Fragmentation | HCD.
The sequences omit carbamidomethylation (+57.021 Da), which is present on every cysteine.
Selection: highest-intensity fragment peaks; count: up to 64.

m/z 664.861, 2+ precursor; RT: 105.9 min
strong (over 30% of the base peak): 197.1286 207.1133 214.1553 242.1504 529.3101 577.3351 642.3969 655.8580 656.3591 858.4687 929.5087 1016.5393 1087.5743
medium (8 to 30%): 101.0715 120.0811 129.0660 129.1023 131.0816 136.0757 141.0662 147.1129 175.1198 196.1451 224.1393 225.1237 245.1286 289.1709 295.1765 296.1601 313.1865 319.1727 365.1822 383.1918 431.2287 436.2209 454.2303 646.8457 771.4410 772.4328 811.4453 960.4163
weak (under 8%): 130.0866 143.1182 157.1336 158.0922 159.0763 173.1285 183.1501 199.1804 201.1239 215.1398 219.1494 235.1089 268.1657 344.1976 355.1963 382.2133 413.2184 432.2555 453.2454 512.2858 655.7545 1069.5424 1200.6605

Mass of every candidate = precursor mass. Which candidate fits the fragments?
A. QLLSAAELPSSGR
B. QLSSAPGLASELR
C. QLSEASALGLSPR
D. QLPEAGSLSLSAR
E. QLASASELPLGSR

Option E: QLASASELPLGSR. How many b and y ions does each candidate match? 5 for A, 4 for B, 6 for C, 4 for D and 13 for E.

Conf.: 0.99
Explained peaks:
101.07  a1
131.08  internal AS-CO
141.07  internal AS-H2O
158.09  y1-NH3
159.08  internal AS
175.12  y1
214.16  a2
224.14  b2-H2O
225.12  b2-NH3
242.15  b2
245.13  y2-NH3
268.17  internal PLG
295.18  b3-H2O
296.16  b3-NH3
313.19  b3
319.17  y3
355.20  internal PLGS
382.21  b4-H2O
383.19  b4-NH3
432.26  y4
453.25  b5-H2O
454.23  b5-NH3
512.29  y5-NH3
529.31  y5
642.40  y6
655.86  precursor-H2O^2
656.36  precursor-H2O^2 M+1
771.44  y7
858.47  y8
929.51  y9
1016.54  y10
1087.57  y11
1200.66  y12